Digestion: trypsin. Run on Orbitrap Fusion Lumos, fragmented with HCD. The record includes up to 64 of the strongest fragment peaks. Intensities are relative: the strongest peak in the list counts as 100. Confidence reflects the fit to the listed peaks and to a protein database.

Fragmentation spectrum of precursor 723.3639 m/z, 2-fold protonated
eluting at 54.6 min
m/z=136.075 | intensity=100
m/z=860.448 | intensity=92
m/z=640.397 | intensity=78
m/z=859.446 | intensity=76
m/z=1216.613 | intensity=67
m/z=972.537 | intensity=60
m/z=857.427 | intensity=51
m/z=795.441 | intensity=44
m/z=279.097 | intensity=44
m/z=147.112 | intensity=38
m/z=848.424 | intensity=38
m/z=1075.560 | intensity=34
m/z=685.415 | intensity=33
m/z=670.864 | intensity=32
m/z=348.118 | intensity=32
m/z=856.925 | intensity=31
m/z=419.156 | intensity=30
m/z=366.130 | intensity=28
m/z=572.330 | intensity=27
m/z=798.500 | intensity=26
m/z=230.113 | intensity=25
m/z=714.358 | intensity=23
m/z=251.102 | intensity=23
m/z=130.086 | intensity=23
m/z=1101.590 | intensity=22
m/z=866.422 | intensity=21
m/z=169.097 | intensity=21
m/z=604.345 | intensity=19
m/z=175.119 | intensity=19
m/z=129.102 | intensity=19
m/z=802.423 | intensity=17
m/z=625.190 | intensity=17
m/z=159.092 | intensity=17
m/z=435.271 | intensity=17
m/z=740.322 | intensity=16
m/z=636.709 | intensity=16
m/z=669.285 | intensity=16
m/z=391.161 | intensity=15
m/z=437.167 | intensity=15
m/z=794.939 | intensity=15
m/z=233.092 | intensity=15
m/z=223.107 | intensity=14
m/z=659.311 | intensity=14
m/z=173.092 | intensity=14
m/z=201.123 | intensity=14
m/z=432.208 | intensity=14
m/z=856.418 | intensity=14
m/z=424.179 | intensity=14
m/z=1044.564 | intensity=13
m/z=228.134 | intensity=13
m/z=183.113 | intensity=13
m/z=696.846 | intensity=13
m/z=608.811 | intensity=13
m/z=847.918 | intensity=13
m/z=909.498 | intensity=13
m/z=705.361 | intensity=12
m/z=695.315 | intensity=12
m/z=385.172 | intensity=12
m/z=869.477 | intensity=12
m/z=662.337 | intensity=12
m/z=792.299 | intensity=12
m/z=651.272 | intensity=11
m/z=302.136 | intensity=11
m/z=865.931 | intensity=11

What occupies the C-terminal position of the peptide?
Residue: arginine (R).

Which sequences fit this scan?
1. TQDEC[+71.0371]ILHFLR | fairly confident, 90%

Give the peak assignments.
175.12 is y1, 230.11 is b2, 435.27 is y3, 572.33 is y4, 608.81 is y9++, 685.42 is y5, 714.36 is parent-H2O++, 798.50 is y6, 972.54 is y7, 1101.59 is y8, 1216.61 is y9

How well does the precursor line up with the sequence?
Taking 723.3639 as the calculated m/z, the error equals 0.0 ppm.

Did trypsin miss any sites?
None.

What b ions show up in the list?
b2.